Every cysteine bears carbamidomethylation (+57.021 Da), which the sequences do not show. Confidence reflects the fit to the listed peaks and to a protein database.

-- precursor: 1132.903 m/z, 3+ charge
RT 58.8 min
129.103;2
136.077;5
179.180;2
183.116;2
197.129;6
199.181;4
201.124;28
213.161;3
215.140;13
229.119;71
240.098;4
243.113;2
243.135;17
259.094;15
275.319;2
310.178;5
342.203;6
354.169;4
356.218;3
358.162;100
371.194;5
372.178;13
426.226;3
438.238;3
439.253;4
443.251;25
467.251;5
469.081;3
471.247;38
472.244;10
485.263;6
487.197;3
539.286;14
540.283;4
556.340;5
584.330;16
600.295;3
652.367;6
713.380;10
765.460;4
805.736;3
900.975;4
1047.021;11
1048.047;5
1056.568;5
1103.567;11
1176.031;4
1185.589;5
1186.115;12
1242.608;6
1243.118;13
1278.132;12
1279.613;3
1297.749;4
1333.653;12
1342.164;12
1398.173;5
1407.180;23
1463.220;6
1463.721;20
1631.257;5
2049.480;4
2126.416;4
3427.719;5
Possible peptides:
  VEEILEQADYLYESGETEKLYQLLTQYK at M+1 - high
Mods: none | Monoisotopic mass: 3394.6708 Da | Share of listed intensity explained: 79% | Bonds covered: 17 of 27 | Taxon: Homo sapiens | Residues whose order the peaks leave open: V1-E2, D9-Y10, Y12-E13, S14-E18, K19-L20, Y21-Q22, Y27-K28
Fragment annotation: 129.103 -> y1-H2O; 136.077 -> Y immonium; 197.129 -> internal-LT-H2O; 201.124 -> a2; 215.140 -> internal-LT; 229.119 -> b2; 243.135 -> internal-EI; 259.094 -> internal-EE; 310.178 -> y2; 354.169 -> internal-EEI-H2O; 356.218 -> internal-EIL; 358.162 -> b3; 371.194 -> internal-LEQ; 372.178 -> internal-EEI; 438.238 -> y3; 443.251 -> a4; 471.247 -> b4; 485.263 -> internal-EEIL; 539.286 -> y4; 584.330 -> b5; 652.367 -> y5; 713.380 -> b6; 765.460 -> y6; 900.975 -> y15 2+; 1047.021 -> y17 2+; 1056.568 -> y8; 1103.567 -> y18 2+; 1242.608 -> y20 2+; 1243.118 -> y20 2+ iso1; 1278.132 -> y21 2+; 1297.749 -> y10; 1333.653 -> y22-NH3 2+; 1342.164 -> y22 2+; 1398.173 -> y23-NH3 2+; 1463.220 -> y24 2+; 1463.721 -> y24 2+ iso1

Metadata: Sampled organism(s): Homo sapiens. Digestion protease: trypsin. Tandem mass spectra were obtained by HCD.